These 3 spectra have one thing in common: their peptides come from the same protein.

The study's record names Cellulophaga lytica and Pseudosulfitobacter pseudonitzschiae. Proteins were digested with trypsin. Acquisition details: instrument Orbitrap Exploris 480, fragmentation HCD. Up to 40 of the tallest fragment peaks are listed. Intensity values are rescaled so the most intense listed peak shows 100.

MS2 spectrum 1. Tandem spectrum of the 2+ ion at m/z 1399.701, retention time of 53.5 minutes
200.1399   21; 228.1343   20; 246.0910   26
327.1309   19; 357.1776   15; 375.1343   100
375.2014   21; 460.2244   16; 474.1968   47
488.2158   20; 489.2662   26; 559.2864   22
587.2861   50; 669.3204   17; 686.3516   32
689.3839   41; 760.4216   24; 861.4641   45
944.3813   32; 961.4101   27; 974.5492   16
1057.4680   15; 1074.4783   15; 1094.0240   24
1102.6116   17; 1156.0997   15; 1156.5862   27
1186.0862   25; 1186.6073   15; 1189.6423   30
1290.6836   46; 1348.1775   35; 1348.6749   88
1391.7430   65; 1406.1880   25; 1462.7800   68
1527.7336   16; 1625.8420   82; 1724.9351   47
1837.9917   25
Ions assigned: y5 = 489.2662, y7 = 689.3839, y8 = 760.4216, y9 = 861.4641, y10 = 974.5492, y11 = 1102.6116, y12 = 1189.6423, y13 = 1290.6836, y14 = 1391.7430, y15 = 1462.7800, y16 = 1625.8420, y18 = 1837.9917, y22²⁺ = 1156.0997, b2 = 246.0910, b3 = 375.1343, b4 = 488.2158, b8 = 961.4101, b8-NH3 = 944.3813, b9-NH3 = 1057.4680, a4 = 460.2244, internal PDN = 327.1309, internal NEL = 357.1776, internal NFI = 375.2014, internal PDNF = 474.1968, internal PDNFI = 587.2861, internal PDNFIV = 686.3516
Peptide call: MNELPDNFIVYATTSQLTASLGDGLK
Confidence: 99%

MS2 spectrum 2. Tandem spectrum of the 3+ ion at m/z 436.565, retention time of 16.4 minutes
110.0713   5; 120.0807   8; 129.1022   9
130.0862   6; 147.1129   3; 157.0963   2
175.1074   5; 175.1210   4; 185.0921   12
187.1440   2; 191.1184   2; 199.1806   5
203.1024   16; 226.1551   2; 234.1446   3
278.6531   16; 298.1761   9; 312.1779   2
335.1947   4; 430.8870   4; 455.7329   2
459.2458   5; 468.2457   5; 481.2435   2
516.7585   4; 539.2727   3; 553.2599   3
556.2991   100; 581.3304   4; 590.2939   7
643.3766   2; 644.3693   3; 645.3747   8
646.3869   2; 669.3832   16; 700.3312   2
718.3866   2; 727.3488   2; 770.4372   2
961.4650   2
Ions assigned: y1 = 147.1129, y2 = 234.1446, y4 = 468.2457, y5 = 581.3304, y6 = 718.3866, y8 = 961.4650, y8²⁺ = 481.2435, y9²⁺ = 516.7585, b5 = 590.2939, b6 = 727.3488, y1-H2O = 129.1022, y1-NH3 = 130.0862, precursor-NH3³⁺ = 430.8870, imm H = 110.0713, imm F = 120.0807
Peptide call: KFANEHISFSK
Confidence: 99%

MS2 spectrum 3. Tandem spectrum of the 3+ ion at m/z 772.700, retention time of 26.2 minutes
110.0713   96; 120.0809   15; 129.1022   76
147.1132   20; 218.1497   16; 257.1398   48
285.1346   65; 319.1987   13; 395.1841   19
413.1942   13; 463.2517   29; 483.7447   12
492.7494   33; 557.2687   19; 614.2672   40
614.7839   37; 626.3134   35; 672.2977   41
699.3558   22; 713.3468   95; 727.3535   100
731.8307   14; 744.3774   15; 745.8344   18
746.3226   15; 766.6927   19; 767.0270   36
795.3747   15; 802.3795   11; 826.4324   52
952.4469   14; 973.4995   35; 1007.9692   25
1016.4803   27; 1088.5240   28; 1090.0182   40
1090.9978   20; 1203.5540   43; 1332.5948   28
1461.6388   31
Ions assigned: y1 = 147.1132, y2 = 218.1497, y3 = 319.1987, y5 = 463.2517, y6 = 626.3134, y7 = 713.3468, y8 = 826.4324, y9 = 973.4995, y10 = 1088.5240, y11 = 1203.5540, y12 = 1332.5948, y13 = 1461.6388, y14²⁺ = 795.3747, y17²⁺ = 952.4469, y18²⁺ = 1016.4803, y19²⁺ = 1090.0182, b2 = 285.1346, b3 = 413.1942, b5 = 614.2672, b6 = 727.3535, b8²⁺ = 492.7494, b9²⁺ = 557.2687, b10²⁺ = 614.7839, b11²⁺ = 672.2977, b12²⁺ = 745.8344, b13²⁺ = 802.3795, y1-H2O = 129.1022, y18-NH3²⁺ = 1007.9692, b3-H2O = 395.1841, b8-H2O²⁺ = 483.7447, a2 = 257.1398, a6 = 699.3558, precursor-H2O³⁺ = 766.6927, precursor-NH3³⁺ = 767.0270, imm H = 110.0713, imm F = 120.0809
Peptide call: HFQSNIKEEDDFLSYGSTAK
Confidence: 99%

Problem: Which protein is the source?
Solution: LUD domain-containing protein (Celly_0574, F0RAL6, Cellulophaga lytica).

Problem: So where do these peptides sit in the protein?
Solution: KFANEHISFSK (86-96), MNELPDNFIVYATTSQLTASLGDGLK (130-155), HFQSNIKEEDDFLSYGSTAK (174-193).

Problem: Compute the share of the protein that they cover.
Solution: That is 57 of 203 residues, so 28%.